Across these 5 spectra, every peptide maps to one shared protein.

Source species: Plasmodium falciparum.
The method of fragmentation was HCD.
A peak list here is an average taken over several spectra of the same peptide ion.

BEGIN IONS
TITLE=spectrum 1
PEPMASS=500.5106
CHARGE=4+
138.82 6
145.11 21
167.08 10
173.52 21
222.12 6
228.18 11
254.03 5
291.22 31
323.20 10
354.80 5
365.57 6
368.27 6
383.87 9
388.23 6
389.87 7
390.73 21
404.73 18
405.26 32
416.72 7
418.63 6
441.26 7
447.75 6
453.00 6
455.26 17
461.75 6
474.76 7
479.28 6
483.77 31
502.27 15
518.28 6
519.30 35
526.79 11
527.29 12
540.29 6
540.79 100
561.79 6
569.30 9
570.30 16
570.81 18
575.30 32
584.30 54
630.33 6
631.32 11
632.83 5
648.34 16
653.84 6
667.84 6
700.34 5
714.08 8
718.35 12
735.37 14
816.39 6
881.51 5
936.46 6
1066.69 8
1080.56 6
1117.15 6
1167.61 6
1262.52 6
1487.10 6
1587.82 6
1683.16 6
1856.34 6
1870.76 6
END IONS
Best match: (+144.10)-NK(+144.10)NYTGNSPSENNK(+144.10)
Estimated probability: 99%
Alternatives: nothing close
Peak identities:
ion	m/z
b7++	540.79
b8++	584.30
y3+	519.30
y2+	405.26
b8-H2O++	575.30
y1+	291.22
b6++	483.77
intact tag	145.11
b4++	404.73
b5++	455.26
y4+	648.34
y3-NH3+	502.27
y5+	735.37
y5-NH3+	718.35
y4-NH3+	631.32
b3++	323.20
b6-H2O++	474.76
y6++	416.72
b7+	1080.56
y4-H2O+	630.33
y2-NH3+	388.23
b8+	1167.61
b9++	632.83

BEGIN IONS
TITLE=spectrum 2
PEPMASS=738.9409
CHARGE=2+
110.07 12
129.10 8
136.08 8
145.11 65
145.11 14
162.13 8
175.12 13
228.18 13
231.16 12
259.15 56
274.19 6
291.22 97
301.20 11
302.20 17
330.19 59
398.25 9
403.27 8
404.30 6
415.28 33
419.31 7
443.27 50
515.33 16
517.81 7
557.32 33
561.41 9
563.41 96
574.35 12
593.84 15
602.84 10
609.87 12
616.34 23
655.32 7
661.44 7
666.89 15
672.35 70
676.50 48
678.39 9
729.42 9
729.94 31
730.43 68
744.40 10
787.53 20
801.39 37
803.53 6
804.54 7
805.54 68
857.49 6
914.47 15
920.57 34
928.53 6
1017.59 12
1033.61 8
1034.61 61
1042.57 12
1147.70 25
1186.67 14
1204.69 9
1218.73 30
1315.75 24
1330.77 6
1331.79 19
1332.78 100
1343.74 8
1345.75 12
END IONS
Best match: (+144.10)-NALNDEIK(+144.10)K(+144.10)
Estimated probability: 99%
Alternatives: nothing close
Peak identities:
ion	m/z
y1+	291.22
y2+	563.41
b5+	672.35
prec-NH3++	730.43
y4+	805.54
intact tag	145.11
y6+	1034.61
b2+	330.19
b1+	259.15
b3+	443.27
y3+	676.50
b6+	801.39
y5+	920.57
b4+	557.32
a3+	415.28
prec-H2O++	729.94
y8+	1218.73
y7+	1147.70
y4-H2O+	787.53
a2+	302.20
internal EIK(+144.10)	515.33
b8++	593.84
b7+	914.47
b8+	1186.67
y6-NH3+	1017.59
a1+	231.16
y8++	609.87
y7++	574.35
y4++	403.27
y6++	517.81
b5-NH3+	655.32
y1-NH3+	274.19

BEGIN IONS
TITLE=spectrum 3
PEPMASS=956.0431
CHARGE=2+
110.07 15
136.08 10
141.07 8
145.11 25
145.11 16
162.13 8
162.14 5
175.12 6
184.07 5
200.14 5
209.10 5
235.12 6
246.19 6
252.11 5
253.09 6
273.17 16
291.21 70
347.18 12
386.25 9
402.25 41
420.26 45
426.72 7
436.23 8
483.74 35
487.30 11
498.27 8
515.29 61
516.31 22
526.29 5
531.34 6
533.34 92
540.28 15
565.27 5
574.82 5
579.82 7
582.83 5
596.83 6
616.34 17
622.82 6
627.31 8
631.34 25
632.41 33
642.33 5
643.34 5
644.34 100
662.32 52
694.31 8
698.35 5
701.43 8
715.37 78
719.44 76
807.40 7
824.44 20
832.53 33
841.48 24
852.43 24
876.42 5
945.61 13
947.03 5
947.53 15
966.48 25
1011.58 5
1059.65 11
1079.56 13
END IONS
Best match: (+144.10)-QLEEAHNLISVLEK(+144.10)
Estimated probability: 99%
Alternatives: nothing close
Peak identities:
ion	m/z
b4+	644.34
y3+	533.34
b5+	715.37
y5+	719.44
y1+	291.21
b3+	515.29
y2+	420.26
y2-H2O+	402.25
b7++	483.74
y4+	632.41
y6+	832.53
b10-H2O++	631.34
b7+	966.48
intact tag	145.11
b6+	852.43
y3-NH3+	516.31
a6+	824.44
a4+	616.34
b1+	273.17
imm(H)	110.07
b8++	540.28
prec-NH3++	947.53
b8+	1079.56
y7+	945.61
a3+	487.30
y8+	1059.65
b2+	386.25
internal AHNL	436.23
b4-NH3+	627.31
y5-H2O+	701.43
b3-NH3+	498.27
b9++	596.83
prec-H2O++	947.03
b5-NH3+	698.35
internal HN	252.11
internal AH	209.10

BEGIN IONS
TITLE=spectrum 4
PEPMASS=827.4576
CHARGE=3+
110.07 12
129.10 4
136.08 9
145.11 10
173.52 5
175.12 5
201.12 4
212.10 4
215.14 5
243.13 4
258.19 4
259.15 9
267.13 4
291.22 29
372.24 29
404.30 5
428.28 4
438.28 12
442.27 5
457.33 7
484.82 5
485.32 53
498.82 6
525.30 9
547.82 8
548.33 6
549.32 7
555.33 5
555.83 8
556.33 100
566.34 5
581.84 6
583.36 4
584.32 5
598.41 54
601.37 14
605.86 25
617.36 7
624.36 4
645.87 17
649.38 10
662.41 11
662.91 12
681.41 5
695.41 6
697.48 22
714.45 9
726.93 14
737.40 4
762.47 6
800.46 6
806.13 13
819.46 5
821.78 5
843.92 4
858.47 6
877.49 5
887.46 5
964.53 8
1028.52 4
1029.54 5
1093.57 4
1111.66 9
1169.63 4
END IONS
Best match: (+144.10)-RK(+144.10)YFLDVLESDLM(+15.99)QFK(+144.10)
Estimated probability: 99%
Alternatives: nothing close
Peak identities:
ion	m/z
b6++	556.33
y1+	291.22
b7++	605.86
b9++	726.93
prec-CH4SO+++	806.13
y2+	438.28
b8++ isotope	662.91
b8++	662.41
intact tag	145.11
y4-CH4SO+	649.38
imm(Y)	136.08
b6+	1111.66
b6-NH3++	547.82
y7-CH4SO+	964.53
y3-NH3+	549.32
y5-CH4SO+	762.47
y3-H2O+	548.33
b5++	498.82
y3+	566.34
b4++	442.27
y7+ isotope	1029.54
y6-CH4SO+	877.49
prec-NH3+++	821.78
y7+	1028.52
y8-CH4SO+	1093.57

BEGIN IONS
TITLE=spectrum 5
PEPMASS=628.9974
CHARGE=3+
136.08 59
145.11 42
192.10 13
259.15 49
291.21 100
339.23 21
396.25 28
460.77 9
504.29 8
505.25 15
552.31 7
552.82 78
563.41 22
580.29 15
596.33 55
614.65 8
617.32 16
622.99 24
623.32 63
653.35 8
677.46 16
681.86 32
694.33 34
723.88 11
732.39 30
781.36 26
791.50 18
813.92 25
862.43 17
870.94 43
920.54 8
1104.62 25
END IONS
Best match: (+144.10)-NYTGNSPSENNK(+144.10)K(+144.10)
Estimated probability: 99%
Alternatives: nothing close
Peak identities:
ion	m/z
y1+	291.21
y7++	552.82
prec-NH3+++	623.32
imm(Y)	136.08
y8++	596.33
b1+	259.15
intact tag	145.11
b5+	694.33
y10++	681.86
y11++	732.39
y4++	396.25
b6+	781.36
y12++	813.92
y7+	1104.62
prec-H2O+++	622.99
y2+	563.41
y3++	339.23
y4+	791.50
y3+	677.46
b4+	580.29
b3-H2O+	505.25
y11-NH3++	723.88
y5++	460.77
y5+	920.54
y6++	504.29
y9++	653.35

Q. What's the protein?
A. Merozoite surface protein 1 (MSP1, Q8I0U8).